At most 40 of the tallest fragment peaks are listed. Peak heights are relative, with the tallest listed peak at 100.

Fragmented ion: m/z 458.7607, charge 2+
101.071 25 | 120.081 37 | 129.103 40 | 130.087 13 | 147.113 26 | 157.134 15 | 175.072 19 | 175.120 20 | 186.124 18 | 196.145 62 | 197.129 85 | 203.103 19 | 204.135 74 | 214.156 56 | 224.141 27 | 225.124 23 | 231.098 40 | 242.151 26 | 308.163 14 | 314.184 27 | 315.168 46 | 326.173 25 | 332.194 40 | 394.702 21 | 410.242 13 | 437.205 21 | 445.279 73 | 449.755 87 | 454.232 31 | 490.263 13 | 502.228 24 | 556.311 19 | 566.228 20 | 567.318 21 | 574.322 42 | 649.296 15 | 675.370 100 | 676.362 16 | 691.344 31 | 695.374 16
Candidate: QLTELQGK
Reliability: secure, 99%
Modifications: none; Calculated mass: 915.5025 Da; Mass error: +4.7 ppm; Share of listed intensity explained: 68%; Bonds covered: 6 of 7; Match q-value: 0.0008; Precursor neutral mass: 915.507 Da
Identified fragments: 147.11 = y1 | 204.14 = y2 | 332.19 = y3 | 445.28 = y4 | 574.32 = y5 | 675.37 = y6 | 242.15 = b2 | 129.10 = y1-18 | 130.09 = y1-17 | 186.12 = y2-18 | 314.18 = y3-18 | 315.17 = y3-17 | 556.31 = y5-18 | 224.14 = b2-18 | 225.12 = b2-17 | 326.17 = b3-17 | 454.23 = b4-18 | 567.32 = b5-18 | 695.37 = b6-18 | 101.07 = a1 | 214.16 = a2 | 449.76 = parent-18(2+) | 203.10 = internal-TE-28 | 231.10 = internal-TE

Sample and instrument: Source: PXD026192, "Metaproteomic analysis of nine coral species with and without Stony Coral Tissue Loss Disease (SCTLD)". Conditions of this sample: organism: Diploria labyrinthiformis; material: coral nubbin (tissue with skeleton). Protein digestion was performed with trypsin. These spectra were measured on Orbitrap Fusion Lumos.